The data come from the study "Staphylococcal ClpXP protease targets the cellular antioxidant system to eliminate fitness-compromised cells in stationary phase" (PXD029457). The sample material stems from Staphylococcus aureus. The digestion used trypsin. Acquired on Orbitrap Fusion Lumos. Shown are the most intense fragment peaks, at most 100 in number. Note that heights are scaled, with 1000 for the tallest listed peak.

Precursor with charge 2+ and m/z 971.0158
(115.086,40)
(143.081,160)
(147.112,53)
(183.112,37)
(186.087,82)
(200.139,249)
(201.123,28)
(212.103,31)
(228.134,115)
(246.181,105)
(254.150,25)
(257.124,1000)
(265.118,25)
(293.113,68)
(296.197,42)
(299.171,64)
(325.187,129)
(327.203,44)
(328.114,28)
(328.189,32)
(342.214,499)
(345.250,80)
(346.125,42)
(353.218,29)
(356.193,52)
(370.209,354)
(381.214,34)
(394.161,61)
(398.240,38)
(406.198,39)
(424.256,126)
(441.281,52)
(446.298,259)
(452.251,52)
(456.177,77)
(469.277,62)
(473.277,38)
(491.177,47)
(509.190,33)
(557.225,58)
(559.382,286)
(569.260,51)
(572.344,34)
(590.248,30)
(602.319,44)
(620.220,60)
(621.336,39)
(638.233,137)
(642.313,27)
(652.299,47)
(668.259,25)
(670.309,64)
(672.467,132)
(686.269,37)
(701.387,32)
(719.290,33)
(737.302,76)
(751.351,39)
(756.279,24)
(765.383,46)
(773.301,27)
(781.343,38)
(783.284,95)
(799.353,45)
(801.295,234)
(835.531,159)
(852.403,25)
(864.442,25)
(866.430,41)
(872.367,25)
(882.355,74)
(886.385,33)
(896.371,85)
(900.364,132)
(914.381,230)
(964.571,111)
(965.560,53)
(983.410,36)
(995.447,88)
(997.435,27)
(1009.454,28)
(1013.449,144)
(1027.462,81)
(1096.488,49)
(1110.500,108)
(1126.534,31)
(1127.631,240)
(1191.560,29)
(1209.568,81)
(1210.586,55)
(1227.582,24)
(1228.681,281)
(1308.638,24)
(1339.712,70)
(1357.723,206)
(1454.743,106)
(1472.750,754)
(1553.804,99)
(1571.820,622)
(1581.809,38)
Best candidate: AANIVDETYEYILTVVK (prob. 99%)
Mods: none; Calculated mass: 1940.0143 Da; Precursor mass error: +1.4 ppm; Backbone bonds with an ion: 15 of 16; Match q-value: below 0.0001; Order not shown by the fragments: none
Assigned peaks:
- 115.086: a2
- 143.081: b2
- 147.112: y1
- 183.112: int TV-H2O
- 186.087: int AN
- 200.139: int NI-CO
- 201.123: int TV
- 228.134: int NI
- 246.181: y2
- 257.124: b3
- 265.118: int TY
- 293.113: int YE
- 299.171: int ANI
- 327.203: int NIV
- 328.114: int DET-H2O
- 328.189: int IVD
- 342.214: a4
- 345.250: y3
- 346.125: int DET
- 370.209: b4
- 394.161: int ETY
- 398.240: int ANIV
- 406.198: int EYI
- 441.281: a5
- 446.298: y4
- 452.251: b5-NH3
- 456.177: int YEY
- 469.277: b5
- 509.190: int DETY
- 557.225: int TYEY
- 559.382: y5
- 569.260: int YEYI
- 672.467: y6
- 835.531: y7
- 964.571: y8
- 1127.631: y9
- 1228.681: y10
- 1339.712: y11-H2O
- 1357.723: y11
- 1454.743: y12-H2O
- 1472.750: y12
- 1553.804: y13-H2O
- 1571.820: y13